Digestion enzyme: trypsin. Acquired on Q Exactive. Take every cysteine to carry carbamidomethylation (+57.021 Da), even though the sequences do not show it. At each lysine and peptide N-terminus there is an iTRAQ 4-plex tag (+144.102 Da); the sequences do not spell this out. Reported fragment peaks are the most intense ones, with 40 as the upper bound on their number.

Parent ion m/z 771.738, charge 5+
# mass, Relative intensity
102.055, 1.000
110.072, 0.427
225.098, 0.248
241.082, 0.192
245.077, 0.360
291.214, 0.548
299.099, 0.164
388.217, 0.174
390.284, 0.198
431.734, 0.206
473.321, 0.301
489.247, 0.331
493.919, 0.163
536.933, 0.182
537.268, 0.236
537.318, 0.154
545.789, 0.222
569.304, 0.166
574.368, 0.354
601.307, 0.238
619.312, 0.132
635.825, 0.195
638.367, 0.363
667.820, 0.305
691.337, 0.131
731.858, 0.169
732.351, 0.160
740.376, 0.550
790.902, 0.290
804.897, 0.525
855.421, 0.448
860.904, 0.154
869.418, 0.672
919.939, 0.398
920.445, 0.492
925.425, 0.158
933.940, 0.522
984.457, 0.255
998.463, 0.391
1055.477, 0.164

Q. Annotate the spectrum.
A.
291.214  y1 +K
390.284  y2 +V
537.318  y3 +M[+15.9949]
638.367  y4 +T
388.217  y5 2+ +H
431.734  y6 2+ +S
489.247  y7 2+ +D
545.789  y8 2+ +L
667.820  y10 2+ +DE
732.351  y11 2+ +E
619.312  b8 2+
740.376  b10 2+ +LE
493.919  b10 3+
804.897  b11 2+ +E
536.933  b11 3+
869.418  b12 2+ +E
933.940  b13 2+ +E
998.463  b14 2+ +E
1055.477  b15 2+ +N
473.321  y3-CH4SO
574.368  y4-CH4SO
601.307  y9-H2O 2+
635.825  y10-CH4SO 2+
731.858  b10-NH3 2+
860.904  b12-NH3 2+
925.425  b13-NH3 2+
225.098  internal SH
245.077  internal DE
102.055  immonium E
110.072  immonium H
537.268  b11 3+ 13C

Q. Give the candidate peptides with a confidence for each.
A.
#1 RHEEQQRELEEEEENS[+79.9663]DEDELDSHTM[+15.9949]VK | good
#2 RHEEQQRELEEEEENSDEDELDS[+79.9663]HTM[+15.9949]VK | speculative